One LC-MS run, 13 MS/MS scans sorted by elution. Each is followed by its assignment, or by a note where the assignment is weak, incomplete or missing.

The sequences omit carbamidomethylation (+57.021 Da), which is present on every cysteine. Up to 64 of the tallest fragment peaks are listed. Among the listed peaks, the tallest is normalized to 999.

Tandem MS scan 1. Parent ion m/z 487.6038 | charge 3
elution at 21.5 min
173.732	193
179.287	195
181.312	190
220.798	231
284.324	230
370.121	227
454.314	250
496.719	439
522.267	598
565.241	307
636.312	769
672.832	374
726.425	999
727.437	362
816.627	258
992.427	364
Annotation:
y4: 522.267
y5: 636.312
b7: 726.425
Possible peptides:
1. RVIVSNGVNPSYR (prob. 90%)

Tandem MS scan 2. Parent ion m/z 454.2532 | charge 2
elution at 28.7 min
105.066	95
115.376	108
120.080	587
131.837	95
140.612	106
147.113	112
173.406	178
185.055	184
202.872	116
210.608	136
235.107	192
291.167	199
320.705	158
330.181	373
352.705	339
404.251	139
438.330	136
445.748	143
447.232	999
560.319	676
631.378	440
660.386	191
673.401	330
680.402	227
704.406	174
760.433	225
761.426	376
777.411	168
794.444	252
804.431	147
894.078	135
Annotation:
y6: 560.319
y7: 673.401
y8: 760.433
b2: 235.107
b3-H2O: 330.181
parent-NH3^2+: 445.748
F immonium: 120.080
Possible peptides:
1. FSIGGALSR (prob. 90%)

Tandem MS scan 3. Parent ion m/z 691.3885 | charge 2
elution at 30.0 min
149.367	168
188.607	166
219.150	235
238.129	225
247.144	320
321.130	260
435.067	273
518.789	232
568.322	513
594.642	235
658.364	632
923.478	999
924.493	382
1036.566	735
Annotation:
y6: 658.364
y9: 923.478
y10: 1036.566
y10^2+: 518.789
y11^2+: 568.322
b2: 247.144
a2: 219.150
Possible peptides:
1. FVVLGAHGQLGQR (prob. 90%)

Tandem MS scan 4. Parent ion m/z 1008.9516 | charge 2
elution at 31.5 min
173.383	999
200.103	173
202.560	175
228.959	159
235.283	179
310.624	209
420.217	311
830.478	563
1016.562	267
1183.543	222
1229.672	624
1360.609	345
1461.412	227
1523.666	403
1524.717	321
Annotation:
y4: 420.217
y8: 830.478
y13: 1360.609
b2: 200.103
Possible peptides:
1. AQMYYDNDADPSIISGTR (prob. 60%)

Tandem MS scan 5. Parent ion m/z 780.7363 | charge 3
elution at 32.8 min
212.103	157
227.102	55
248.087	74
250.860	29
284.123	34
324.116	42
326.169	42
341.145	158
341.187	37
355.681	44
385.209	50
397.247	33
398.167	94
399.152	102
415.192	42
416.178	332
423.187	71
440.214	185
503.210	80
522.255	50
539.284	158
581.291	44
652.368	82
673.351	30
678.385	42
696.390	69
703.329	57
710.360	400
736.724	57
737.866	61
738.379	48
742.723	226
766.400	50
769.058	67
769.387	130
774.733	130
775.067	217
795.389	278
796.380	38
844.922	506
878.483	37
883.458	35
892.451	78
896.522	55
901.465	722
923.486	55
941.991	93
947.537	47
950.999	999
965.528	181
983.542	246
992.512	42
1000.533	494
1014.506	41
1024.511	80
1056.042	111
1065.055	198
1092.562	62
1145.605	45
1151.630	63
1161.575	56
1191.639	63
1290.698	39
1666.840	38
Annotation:
y8: 710.360
y8^2+: 355.681
y11: 1024.511
y12: 1161.575
y12^2+: 581.291
y14^2+: 673.351
y15^2+: 737.866
y16^2+: 795.389
y17^2+: 844.922
y18^2+: 901.465
y19^2+: 950.999
y20^2+: 1000.533
y21^2+: 1065.055
y22^3+: 742.723
b2: 212.103
b3: 341.145
b4: 440.214
b5: 539.284
b6: 652.368
b14^2+: 766.400
y18-H2O^2+: 892.451
y19-H2O^2+: 941.991
y21-H2O^2+: 1056.042
b3-NH3: 324.116
b4-NH3: 423.187
b5-NH3: 522.255
parent-H2O^3+: 774.733
parent-NH3^3+: 775.067
internal-PE: 227.102
internal-PEV: 326.169
Possible peptides:
1. NPEVVLVDELAHTNVPGSGAHGK (prob. 99%)

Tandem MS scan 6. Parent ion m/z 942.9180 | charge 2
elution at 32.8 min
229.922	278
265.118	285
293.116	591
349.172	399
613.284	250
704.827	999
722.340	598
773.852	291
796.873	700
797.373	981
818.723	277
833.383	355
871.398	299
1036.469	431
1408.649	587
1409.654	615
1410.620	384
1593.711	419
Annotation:
y3: 349.172
y6: 722.340
y9: 1036.469
y12: 1408.649
y12^2+: 704.827
y14^2+: 796.873
b2: 293.116
y7-NH3: 833.383
a2: 265.118
y14^2+ iso1: 797.373
y12 iso1: 1409.654
Possible peptides:
1. YEPSPFQADQPFESKD (prob. 90%)

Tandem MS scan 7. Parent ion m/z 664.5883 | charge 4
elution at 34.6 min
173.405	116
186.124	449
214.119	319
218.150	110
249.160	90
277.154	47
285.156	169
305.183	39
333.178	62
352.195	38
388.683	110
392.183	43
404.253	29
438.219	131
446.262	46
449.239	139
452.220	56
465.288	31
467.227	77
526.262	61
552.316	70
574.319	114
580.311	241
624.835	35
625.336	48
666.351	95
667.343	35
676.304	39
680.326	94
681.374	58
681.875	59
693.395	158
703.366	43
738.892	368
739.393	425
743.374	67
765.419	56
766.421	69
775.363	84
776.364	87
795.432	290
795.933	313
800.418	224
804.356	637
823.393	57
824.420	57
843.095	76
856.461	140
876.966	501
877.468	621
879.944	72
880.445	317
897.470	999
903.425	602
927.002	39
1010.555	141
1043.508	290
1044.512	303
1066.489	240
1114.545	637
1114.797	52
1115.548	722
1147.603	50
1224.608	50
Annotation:
y2: 218.150
y3: 333.178
y4: 446.262
y5: 574.319
y6: 703.366
y7: 800.418
y8: 897.470
y8^2+: 449.239
y9: 1010.555
y10: 1147.603
y11^2+: 624.835
y12^2+: 681.374
y13^2+: 738.892
y14^2+: 795.432
y15^2+: 876.966
y22^3+: 843.095
b6: 526.262
b8: 804.356
b9: 903.425
b9^2+: 452.220
b10: 1066.489
b15^2+: 823.393
b16^2+: 879.944
y8-NH3: 880.445
a8: 776.364
internal-YL-CO: 249.160
internal-YL: 277.154
internal-YLD: 392.183
internal-DLTH: 467.227
internal-PPEQID: 680.326
y11^2+ iso1: 625.336
y12^2+ iso1: 681.875
y13^2+ iso1: 739.393
y14^2+ iso1: 795.933
y15^2+ iso1: 877.468
Possible peptides:
1. GAGPDKDYVYLDLTHLPPEQIDAK (prob. 99%)
Another precursor seems to contribute: NVAYDVFDVTGK/2 at m/z 664.33, with b2 214.119, b3 285.156, y3 305.183, y4 404.253, y6 666.351, y7 765.419, y9 1043.508, y10 1114.545

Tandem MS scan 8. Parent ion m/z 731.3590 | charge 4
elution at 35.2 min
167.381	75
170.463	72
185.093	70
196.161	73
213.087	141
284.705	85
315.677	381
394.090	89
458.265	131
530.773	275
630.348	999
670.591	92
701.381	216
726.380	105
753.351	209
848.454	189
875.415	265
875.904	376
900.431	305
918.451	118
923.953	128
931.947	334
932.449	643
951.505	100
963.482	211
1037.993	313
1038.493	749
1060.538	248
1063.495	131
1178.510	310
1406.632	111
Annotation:
y6: 630.348
y6^2+: 315.677
y7: 701.381
y8: 848.454
y9: 963.482
y10: 1060.538
y10^2+: 530.773
b15^2+: 875.415
b16^2+: 931.947
b18^2+: 1037.993
y4-H2O: 458.265
internal-PD-CO: 185.093
internal-PD: 213.087
b16^2+ iso1: 932.449
b18^2+ iso1: 1038.493
Possible peptides:
1. MKPTDM[Oxidation]LDQESLKTDIPDFAPGDTLK (prob. 30%)
2. M[Oxidation]KPTDMLDQESLKTDIPDFAPGDTLK (prob. 30%)

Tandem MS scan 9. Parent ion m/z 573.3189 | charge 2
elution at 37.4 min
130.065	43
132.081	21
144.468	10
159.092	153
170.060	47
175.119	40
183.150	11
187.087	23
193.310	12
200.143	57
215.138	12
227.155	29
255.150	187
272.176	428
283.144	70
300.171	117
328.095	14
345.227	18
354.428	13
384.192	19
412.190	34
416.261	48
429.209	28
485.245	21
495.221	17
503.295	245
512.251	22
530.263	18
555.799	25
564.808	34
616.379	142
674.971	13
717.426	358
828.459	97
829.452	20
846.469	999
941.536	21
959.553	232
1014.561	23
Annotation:
y1: 175.119
y3: 345.227
y4: 416.261
y5: 503.295
y6: 616.379
y7: 717.426
y8: 846.469
y9: 959.553
b2: 300.171
b4: 530.263
y8-H2O: 828.459
y9-H2O: 941.536
b4-H2O: 512.251
a2: 272.176
parent-NH3^2+: 564.808
internal-TI: 215.138
W immonium: 159.092
Possible peptides:
1. WLETISAAVR (prob. 99%)

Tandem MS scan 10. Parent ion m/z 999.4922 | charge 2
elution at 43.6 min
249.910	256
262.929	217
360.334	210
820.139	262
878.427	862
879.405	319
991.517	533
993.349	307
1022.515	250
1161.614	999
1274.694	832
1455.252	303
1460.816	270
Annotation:
y8: 878.427
y9: 991.517
y11: 1161.614
y12: 1274.694
y14: 1460.816
Possible peptides:
1. TMTGM[Oxidation]SVLGLLPTGGYMPR (prob. 55%)
2. TM[Oxidation]TGMSVLGLLPTGGYMPR (prob. 35%)

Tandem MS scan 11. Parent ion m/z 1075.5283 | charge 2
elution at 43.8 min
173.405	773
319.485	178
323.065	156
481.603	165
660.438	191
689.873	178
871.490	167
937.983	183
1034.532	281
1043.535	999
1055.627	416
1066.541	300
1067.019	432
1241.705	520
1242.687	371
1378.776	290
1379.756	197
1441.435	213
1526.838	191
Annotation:
y8: 871.490
y10: 1055.627
y11: 1241.705
y12: 1378.776
y12^2+: 689.873
parent-CH4SO^2+: 1043.535
parent-H2O^2+: 1066.541
parent-NH3^2+: 1067.019
Possible peptides:
1. EM[Oxidation]GQYFHWALNALSTLPR (prob. 60%)

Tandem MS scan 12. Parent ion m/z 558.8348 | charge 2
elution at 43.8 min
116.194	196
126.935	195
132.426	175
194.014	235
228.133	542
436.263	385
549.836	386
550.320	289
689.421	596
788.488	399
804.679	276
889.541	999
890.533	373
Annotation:
y6: 689.421
y7: 788.488
y8: 889.541
b2: 228.133
y8-H2O^2+: 436.263
parent-H2O^2+: 549.836
parent-NH3^2+: 550.320
Possible peptides:
1. INTVTIQVTK (prob. 90%)

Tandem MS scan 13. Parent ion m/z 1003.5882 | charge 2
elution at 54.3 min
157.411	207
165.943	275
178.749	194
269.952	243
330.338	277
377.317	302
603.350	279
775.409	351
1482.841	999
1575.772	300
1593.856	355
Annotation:
y5: 603.350
y7: 775.409
y14: 1482.841
Possible peptides:
1. ISLPLPDIAVVIGDFPLAR (prob. 60%)

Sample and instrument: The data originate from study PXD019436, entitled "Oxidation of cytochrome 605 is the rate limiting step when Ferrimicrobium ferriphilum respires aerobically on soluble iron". In terms of species, the sample is from Ferrimicrobium acidiphilum DSM 19497. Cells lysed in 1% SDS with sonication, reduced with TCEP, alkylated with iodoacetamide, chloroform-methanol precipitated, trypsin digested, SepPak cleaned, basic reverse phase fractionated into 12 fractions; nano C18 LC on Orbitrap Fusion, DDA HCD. Sample conditions: strain: DSM 19497; material: cells. Protease used: trypsin. Instrument: Orbitrap Fusion (fragmentation by HCD).